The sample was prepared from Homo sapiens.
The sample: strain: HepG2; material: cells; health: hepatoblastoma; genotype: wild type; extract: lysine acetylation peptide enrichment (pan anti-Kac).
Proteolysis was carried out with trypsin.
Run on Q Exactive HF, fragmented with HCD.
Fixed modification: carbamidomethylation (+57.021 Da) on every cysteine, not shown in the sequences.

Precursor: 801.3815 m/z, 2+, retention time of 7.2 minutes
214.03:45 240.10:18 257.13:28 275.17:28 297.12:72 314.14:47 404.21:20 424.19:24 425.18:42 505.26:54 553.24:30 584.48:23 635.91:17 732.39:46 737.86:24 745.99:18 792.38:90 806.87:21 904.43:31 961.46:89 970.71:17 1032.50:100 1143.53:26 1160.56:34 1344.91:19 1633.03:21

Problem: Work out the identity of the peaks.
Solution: 275.17 [y2+ +QK], 404.21 [y3+ +E], 505.26 [y4+ +T], 732.39 [y6+ +GK[Acetyl]], 904.43 [y8+ +GD], 961.46 [y9+ +G], 1032.50 [y10+ +A], 1160.56 [y11+ +Q], 314.14 [b3+ +QGQ], 1143.53 [y11-NH3+], 297.12 [b3-NH3+], 424.19 [b4-H2O+], 425.18 [b4-NH3+], 553.24 [b5-NH3+], 792.38 [p-H2O++], 257.13 [internal QQ]

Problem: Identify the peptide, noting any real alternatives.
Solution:
1) QGQQQAGGDGK[Acetyl]TEQK (confidence 98%)